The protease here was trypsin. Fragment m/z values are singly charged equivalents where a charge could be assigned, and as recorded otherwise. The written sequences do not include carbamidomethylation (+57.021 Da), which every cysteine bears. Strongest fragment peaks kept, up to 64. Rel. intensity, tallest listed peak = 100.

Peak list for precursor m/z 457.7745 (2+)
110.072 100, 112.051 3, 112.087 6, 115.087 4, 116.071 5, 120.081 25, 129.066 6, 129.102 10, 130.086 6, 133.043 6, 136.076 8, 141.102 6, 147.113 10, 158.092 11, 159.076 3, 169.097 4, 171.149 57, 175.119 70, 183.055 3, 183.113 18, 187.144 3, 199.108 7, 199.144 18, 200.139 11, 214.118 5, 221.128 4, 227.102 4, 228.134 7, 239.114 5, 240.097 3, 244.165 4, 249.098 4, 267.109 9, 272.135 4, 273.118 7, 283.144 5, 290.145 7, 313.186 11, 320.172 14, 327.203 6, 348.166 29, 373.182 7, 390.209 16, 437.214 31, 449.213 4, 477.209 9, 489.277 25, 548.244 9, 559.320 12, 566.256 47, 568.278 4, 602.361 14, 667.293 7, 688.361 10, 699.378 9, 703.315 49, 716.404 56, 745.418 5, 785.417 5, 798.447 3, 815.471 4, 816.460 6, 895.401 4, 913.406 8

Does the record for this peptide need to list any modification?
Nope.

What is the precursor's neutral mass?
913.534 Da, the result of (m/z minus 1.00728) times 2.

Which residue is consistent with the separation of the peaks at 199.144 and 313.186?
They sit 114.042 apart, and that matches asparagine (N) (residue mass 114.043).

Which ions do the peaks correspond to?
175.119: y(1); 171.149: a(2); 716.404: y(6); 489.277: y(4); 199.144: b(2); 390.209: y(3); 602.361: y(5); 158.092: y(1)-NH3; 313.186: b(3); 699.378: y(6)-NH3; 373.182: y(3)-NH3; 327.203: int VNL; 112.087: R-NH3 immonium; 272.135: y(2)-NH3; 815.471: y(7); 798.447: y(7)-NH3

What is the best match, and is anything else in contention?
VVNLVTNR
Est. probability: 99%

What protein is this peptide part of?
peptidylprolyl isomerase (LOC118265865, A0A2H1V350, Spodoptera frugiperda), residues 355 to 362 (not unique: other genes encoding it, 1).

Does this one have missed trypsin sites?
Missed sites: 0.

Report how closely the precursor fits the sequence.
Theoretical m/z 457.7745; mass error -0.1 ppm.